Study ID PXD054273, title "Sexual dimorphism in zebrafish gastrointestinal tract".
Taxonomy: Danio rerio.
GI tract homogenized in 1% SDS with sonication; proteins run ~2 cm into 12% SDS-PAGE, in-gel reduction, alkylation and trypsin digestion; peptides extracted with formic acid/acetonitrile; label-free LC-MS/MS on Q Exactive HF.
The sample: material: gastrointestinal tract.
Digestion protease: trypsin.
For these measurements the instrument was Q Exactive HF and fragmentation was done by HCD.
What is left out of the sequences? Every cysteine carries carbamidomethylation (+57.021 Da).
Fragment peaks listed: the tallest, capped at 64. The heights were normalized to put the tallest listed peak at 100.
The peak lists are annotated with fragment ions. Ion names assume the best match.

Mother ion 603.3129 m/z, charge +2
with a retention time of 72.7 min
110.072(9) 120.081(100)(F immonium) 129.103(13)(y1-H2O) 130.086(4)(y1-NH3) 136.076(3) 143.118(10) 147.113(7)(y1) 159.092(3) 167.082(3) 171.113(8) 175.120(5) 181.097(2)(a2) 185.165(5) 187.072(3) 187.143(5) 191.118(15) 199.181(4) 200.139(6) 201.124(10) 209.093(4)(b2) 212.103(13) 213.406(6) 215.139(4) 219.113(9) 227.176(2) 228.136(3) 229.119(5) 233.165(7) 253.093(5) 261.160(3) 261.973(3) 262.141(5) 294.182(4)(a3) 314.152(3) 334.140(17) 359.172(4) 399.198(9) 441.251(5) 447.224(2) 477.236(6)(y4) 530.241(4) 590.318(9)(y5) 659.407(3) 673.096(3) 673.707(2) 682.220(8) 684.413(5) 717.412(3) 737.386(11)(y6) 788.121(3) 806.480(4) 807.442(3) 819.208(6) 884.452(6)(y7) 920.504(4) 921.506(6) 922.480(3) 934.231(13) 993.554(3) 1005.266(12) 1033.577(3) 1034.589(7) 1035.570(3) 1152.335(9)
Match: (-17.03)-QPIFFINSEK
How sure: high, 99%
Modifications: cyclisation to pyroglutamate on the N-terminus | Theoretical neutral mass: 1204.6128 Da | Mass error: -1.3 ppm | Intensity explained: 35% | Bond coverage: 6 of 9 | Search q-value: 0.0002 | Protein match: Platelet-activating factor acetylhydrolase (pla2g7, Q5RHM0) | Protein positions: 327-336 | Species: Danio rerio | Measured neutral mass: 1204.611 Da | Stretches of unproven order: Q1-P2, N7-E9